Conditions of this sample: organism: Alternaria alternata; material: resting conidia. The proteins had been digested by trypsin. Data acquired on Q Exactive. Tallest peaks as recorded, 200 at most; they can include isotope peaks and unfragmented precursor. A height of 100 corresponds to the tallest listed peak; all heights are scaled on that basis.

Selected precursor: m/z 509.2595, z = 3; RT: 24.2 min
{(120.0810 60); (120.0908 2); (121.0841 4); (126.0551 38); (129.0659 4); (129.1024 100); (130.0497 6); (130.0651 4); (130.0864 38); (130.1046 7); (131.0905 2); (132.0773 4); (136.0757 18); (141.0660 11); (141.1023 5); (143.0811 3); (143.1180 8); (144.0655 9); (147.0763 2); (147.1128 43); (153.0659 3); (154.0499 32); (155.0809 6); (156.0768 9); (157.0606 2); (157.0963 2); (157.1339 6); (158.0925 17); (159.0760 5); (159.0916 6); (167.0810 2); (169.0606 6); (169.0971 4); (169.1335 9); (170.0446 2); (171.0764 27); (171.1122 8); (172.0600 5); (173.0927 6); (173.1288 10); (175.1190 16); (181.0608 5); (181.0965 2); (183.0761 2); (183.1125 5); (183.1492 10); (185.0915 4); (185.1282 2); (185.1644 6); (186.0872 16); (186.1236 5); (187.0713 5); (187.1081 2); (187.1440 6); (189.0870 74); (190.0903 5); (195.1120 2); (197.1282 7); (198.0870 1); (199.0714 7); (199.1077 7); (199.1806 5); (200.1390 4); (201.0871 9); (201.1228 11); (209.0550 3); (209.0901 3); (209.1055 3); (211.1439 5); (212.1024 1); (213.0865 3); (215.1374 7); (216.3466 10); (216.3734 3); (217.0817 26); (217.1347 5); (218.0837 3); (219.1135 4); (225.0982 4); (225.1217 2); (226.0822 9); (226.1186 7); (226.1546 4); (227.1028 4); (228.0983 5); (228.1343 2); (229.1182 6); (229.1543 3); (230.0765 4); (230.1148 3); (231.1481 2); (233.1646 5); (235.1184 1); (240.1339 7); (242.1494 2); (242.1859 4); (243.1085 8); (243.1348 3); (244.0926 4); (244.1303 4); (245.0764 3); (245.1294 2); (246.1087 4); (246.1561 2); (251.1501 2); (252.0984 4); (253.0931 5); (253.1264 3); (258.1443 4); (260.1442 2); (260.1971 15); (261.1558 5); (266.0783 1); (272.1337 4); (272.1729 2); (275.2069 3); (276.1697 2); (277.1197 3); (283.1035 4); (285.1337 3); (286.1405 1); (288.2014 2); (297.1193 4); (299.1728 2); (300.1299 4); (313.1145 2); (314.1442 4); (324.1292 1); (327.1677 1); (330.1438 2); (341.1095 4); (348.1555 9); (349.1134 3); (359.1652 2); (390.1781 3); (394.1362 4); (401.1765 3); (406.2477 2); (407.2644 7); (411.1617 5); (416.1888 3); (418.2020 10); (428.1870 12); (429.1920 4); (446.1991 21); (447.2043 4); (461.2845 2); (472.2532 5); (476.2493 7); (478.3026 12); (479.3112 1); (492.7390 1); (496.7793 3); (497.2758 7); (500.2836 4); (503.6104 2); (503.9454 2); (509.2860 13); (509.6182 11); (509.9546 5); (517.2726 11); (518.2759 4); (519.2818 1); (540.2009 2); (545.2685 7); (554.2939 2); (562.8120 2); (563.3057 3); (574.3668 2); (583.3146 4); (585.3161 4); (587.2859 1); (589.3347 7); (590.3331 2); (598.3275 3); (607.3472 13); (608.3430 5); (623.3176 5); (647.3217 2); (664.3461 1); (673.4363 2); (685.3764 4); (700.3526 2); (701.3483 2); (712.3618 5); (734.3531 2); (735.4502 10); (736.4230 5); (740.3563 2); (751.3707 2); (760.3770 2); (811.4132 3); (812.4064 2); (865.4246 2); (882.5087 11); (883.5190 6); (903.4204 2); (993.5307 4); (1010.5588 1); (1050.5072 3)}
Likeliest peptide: SENANQFKEAFIK (high, 99%)
Theoretical neutral mass: 1524.7573 Da
Matched intensity: 38%
Specificity: one end was not made by the enzyme
Residues the ladder does not order: S1-E2, F7-K8
Annotation: 120.0810 [imm(F)] | 121.0841 [imm(F) 13C] | 129.1024 [y1-H2O] | 130.0864 [y1-NH3] | 131.0905 [y1-NH3 13C] | 147.1128 [y1] | 189.0870 [a2] | 190.0903 [a2 13C] | 199.0714 [b2-H2O] | 217.0817 [b2] | 218.0837 [b2 13C] | 242.1859 [y2-H2O] | 260.1971 [y2] | 300.1299 [internal NAN] | 313.1145 [b3-H2O] | 314.1442 [internal ANQ] | 330.1438 [internal EAF-H2O] | 348.1555 [internal EAF] | 390.1781 [internal NQF] | 407.2644 [y3] | 428.1870 [internal NANQ] | 429.1920 [internal NANQ 13C] | 476.2493 [internal FKEA] | 478.3026 [y4] | 496.7793 [y8-H2O++] | 497.2758 [y8-NH3++] | 518.2759 [internal NQFK] | 519.2818 [internal NQFK 13C] | 554.2939 [y9-NH3++] | 562.8120 [y9++] | 589.3347 [y5-H2O] | 590.3331 [y5-H2O 13C] | 598.3275 [y10++] | 607.3472 [y5] | 882.5087 [y7] | 883.5190 [y7 13C] | 1010.5588 [y8]